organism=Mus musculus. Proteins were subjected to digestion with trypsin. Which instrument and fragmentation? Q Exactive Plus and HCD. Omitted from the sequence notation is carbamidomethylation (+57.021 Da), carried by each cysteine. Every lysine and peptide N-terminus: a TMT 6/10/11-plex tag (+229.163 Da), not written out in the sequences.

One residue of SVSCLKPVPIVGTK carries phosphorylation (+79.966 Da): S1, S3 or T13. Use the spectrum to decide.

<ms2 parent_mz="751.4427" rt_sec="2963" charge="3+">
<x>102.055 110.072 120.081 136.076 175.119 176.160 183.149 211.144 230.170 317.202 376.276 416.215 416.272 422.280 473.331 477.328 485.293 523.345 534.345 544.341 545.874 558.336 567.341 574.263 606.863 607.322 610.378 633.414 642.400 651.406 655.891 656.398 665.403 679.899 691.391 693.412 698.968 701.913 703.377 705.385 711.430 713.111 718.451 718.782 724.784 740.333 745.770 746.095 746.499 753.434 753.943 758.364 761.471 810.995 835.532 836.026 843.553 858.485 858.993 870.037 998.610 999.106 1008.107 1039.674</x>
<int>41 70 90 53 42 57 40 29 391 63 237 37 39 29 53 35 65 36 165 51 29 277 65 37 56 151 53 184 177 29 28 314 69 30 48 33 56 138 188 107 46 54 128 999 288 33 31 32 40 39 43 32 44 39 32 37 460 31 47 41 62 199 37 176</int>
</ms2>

ion(s): b1 at 317.202 and b2 at 416.272 | fits: S3 | does not fit: S1. y4 at 633.414, y6 at 843.553 and y8 at 1039.674 can be matched with the modification on S3, but not with it on T13. The site is S3, and the peptide is written SVS(+79.97)CLKPVPIVGTK.

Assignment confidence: very strong, 99%
Peak labels:
183.149 int(PI-28)
211.144 int(PI)
230.170 intact tag
317.202 b1
376.276 y1
416.272 b2
422.280 y6^2+
477.328 y2
485.293 b3-98
534.345 y3
558.336 b6-98^2+
606.863 b7-98^2+
607.322 b6^2+
633.414 y4
656.398 b8-98^2+
698.968 y9^2+
705.385 b8^2+
718.782 precursor-98^3+
745.770 precursor-17^3+
746.499 y5
761.471 b10-98^2+
810.995 b11-98^2+
835.532 y11^2+
843.553 y6
870.037 y12-98^2+
1039.674 y8